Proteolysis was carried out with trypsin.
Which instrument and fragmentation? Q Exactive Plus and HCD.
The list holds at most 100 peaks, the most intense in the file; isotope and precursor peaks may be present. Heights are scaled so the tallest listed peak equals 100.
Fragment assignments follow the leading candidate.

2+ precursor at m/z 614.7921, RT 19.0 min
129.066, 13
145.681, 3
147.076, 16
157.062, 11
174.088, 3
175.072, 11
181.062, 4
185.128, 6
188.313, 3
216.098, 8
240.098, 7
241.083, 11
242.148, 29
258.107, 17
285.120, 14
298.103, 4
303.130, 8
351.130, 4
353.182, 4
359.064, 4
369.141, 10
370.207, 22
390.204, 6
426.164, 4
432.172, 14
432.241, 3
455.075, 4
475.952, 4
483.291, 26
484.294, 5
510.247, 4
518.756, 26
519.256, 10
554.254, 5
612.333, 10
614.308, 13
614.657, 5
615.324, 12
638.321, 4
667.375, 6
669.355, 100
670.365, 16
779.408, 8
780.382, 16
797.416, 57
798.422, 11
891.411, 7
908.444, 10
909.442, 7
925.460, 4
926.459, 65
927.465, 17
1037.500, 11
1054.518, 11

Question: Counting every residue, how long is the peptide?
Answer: The peptide has 11 residues.

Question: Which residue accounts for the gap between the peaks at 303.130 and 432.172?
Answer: Gap of 129.042 observed, consistent with residue mass 129.043 for glutamate (E).

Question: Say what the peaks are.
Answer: [(185.13, "y1 +R(+10.01)"), (242.15, "y2 +G"), (370.21, "y3 +Q"), (483.29, "y4 +L"), (612.33, "y5 +E"), (669.36, "y6 +G"), (797.42, "y7 +Q"), (926.46, "y8 +E"), (1054.52, "y9 +Q"), (175.07, "b2 +SS"), (303.13, "b3 +Q"), (432.17, "b4 +E"), (353.18, "y3-NH3"), (779.41, "y7-H2O"), (780.38, "y7-NH3"), (390.20, "y7-H2O++"), (908.44, "y8-H2O"), (1037.50, "y9-NH3"), (518.76, "y9-H2O++"), (157.06, "b2-H2O"), (285.12, "b3-H2O"), (147.08, "a2"), (216.10, "SQ internal"), (240.10, "QE-H2O internal"), (258.11, "QE internal"), (484.29, "y4 isotope"), (519.26, "y9-H2O++ isotope"), (798.42, "y7 isotope"), (909.44, "y8-H2O isotope"), (927.47, "y8 isotope")]

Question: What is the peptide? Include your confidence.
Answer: SSQEQGELQGR(+10.01)
Reliability: firm, 99%

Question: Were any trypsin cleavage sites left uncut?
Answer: Missed cleavages: none.

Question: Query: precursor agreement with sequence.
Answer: Referenced to the computed m/z of 614.7932, the error is -1.8 ppm.

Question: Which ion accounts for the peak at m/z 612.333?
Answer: m/z 612.333 is identified as y5, representing the last 5 residues (ELQGR), charge 1+.